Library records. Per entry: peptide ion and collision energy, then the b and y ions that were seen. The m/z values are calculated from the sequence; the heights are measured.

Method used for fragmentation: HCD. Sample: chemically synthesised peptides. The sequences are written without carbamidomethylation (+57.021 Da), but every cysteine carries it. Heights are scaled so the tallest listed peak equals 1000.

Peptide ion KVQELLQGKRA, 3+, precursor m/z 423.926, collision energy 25
```text
mass: 216.140, abundance: 67, label: y4^2+
mass: 228.171, abundance: 33, label: b2
mass: 243.140, abundance: 17, label: b4^2+
mass: 246.156, abundance: 33, label: y2
mass: 280.169, abundance: 117, label: y5^2+
mass: 299.682, abundance: 50, label: b5^2+
mass: 336.711, abundance: 133, label: y6^2+
mass: 356.229, abundance: 83, label: b3
mass: 374.251, abundance: 50, label: y3
mass: 393.253, abundance: 133, label: y7^2+
mass: 431.272, abundance: 850, label: y4
mass: 448.764, abundance: 50, label: b8^2+
mass: 457.775, abundance: 117, label: y8^2+
mass: 485.272, abundance: 333, label: b4
mass: 521.804, abundance: 783, label: y9^2+
mass: 559.331, abundance: 917, label: y5
mass: 571.338, abundance: 1000, label: y10^2+
mass: 598.356, abundance: 733, label: b5
mass: 672.415, abundance: 183, label: y6
mass: 711.440, abundance: 300, label: b6
mass: 785.499, abundance: 67, label: y7
mass: 914.542, abundance: 100, label: y8
```

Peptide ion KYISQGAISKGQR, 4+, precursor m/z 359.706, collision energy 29
```text
mass: 175.119, abundance: 120, label: y1
mass: 244.651, abundance: 50, label: y4^2+
mass: 288.167, abundance: 270, label: y5^2+
mass: 292.166, abundance: 50, label: b2
mass: 303.178, abundance: 20, label: y2
mass: 344.709, abundance: 250, label: y6^2+
mass: 360.199, abundance: 1000, label: y3
mass: 380.227, abundance: 80, label: y7^2+
mass: 405.250, abundance: 160, label: b3
mass: 408.738, abundance: 300, label: y8^2+
mass: 474.761, abundance: 20, label: b9^2+
mass: 488.294, abundance: 130, label: y4
mass: 492.282, abundance: 60, label: b4
mass: 575.326, abundance: 390, label: y5
mass: 677.362, abundance: 20, label: b6
mass: 688.410, abundance: 40, label: y6
```

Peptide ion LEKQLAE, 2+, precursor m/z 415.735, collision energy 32
```text
mass: 148.060, abundance: 1000, label: y1
mass: 219.098, abundance: 420, label: y2
mass: 243.134, abundance: 280, label: b2
mass: 371.229, abundance: 90, label: b3
mass: 460.240, abundance: 90, label: y4
mass: 499.287, abundance: 500, label: b4
mass: 588.335, abundance: 540, label: y5
mass: 612.372, abundance: 210, label: b5
mass: 683.409, abundance: 60, label: b6
mass: 717.378, abundance: 340, label: y6
```

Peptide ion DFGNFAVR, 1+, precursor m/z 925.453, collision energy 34
```text
mass: 175.119, abundance: 470, label: y1
mass: 263.103, abundance: 130, label: b2
mass: 274.187, abundance: 50, label: y2
mass: 320.124, abundance: 80, label: b3
mass: 345.224, abundance: 60, label: y3
mass: 434.167, abundance: 180, label: b4
mass: 492.293, abundance: 50, label: y4
mass: 581.235, abundance: 170, label: b5
mass: 606.336, abundance: 10, label: y5
mass: 652.273, abundance: 110, label: b6
mass: 663.357, abundance: 40, label: y6
mass: 751.341, abundance: 20, label: b7
mass: 810.426, abundance: 1000, label: y7
```

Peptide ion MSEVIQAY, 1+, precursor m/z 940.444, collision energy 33
```text
mass: 182.081, abundance: 230, label: y1
mass: 219.080, abundance: 170, label: b2
mass: 253.118, abundance: 30, label: y2
mass: 348.122, abundance: 1000, label: b3
mass: 381.177, abundance: 80, label: y3
mass: 447.191, abundance: 730, label: b4
mass: 494.261, abundance: 20, label: y4
mass: 560.275, abundance: 130, label: b5
mass: 688.333, abundance: 40, label: b6
mass: 759.371, abundance: 60, label: b7
```

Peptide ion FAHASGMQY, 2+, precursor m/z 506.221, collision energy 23
```text
mass: 182.081, abundance: 890, label: y1
mass: 310.140, abundance: 160, label: y2
mass: 351.655, abundance: 110, label: b7^2+
mass: 356.172, abundance: 70, label: b3
mass: 415.684, abundance: 490, label: b8^2+
mass: 427.209, abundance: 80, label: b4
mass: 498.202, abundance: 120, label: y4
mass: 514.241, abundance: 70, label: b5
mass: 571.262, abundance: 180, label: b6
mass: 702.303, abundance: 1000, label: b7
mass: 830.361, abundance: 880, label: b8
```